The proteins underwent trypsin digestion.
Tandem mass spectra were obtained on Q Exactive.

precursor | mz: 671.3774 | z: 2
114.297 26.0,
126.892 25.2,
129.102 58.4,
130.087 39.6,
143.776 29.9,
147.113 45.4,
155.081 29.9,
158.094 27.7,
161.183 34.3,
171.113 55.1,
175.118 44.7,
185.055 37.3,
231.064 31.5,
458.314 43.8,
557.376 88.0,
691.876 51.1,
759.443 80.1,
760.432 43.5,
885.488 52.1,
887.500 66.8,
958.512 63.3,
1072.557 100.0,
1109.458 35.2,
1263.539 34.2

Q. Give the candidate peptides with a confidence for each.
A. IGVNAQSDVGILR - 99%

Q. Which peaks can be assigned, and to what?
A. y1-NH3 = 158.094 | b2 = 171.113 | y1 = 175.118 | y4 = 458.314 | y5 = 557.376 | y7 = 759.443 | y8 = 887.500 | y10 = 1072.557